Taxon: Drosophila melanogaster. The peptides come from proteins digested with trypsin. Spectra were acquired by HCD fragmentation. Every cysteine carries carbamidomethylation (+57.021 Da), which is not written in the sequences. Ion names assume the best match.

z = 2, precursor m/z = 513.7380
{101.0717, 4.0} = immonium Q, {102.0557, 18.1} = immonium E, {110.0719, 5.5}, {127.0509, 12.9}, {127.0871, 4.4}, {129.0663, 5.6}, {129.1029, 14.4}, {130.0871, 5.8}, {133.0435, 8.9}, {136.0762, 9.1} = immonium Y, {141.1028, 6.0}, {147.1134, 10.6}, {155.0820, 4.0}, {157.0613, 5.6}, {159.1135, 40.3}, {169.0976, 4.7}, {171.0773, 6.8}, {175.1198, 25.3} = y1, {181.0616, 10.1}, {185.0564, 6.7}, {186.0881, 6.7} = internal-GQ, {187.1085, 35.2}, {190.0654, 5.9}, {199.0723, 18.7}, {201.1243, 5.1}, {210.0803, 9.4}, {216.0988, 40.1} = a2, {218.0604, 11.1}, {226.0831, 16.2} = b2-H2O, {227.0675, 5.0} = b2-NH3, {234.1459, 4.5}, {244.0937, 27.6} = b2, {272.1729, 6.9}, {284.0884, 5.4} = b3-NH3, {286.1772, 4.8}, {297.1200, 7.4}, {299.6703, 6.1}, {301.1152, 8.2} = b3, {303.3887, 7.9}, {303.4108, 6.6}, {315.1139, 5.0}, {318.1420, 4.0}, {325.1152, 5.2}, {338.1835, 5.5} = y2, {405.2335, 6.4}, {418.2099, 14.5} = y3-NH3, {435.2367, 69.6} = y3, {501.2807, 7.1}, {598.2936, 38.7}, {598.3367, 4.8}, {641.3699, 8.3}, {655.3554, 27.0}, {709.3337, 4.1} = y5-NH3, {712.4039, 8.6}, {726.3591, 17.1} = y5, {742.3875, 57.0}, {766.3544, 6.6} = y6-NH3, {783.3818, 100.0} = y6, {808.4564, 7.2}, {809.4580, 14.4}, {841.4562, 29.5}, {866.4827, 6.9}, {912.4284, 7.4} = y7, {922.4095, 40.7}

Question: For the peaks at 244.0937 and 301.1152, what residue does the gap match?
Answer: Gap: 57.0215 | Match: glycine (G) | Residue mass: 57.0215

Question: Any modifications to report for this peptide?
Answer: Nope.

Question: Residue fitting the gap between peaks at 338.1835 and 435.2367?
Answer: The interval measures 97.0532 and matches proline (P), residue mass 97.0528.

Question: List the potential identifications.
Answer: NEGQYPYR [0.99]

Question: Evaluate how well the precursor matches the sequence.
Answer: The calculated value is m/z 513.7356, and the resulting error is +4.7 ppm.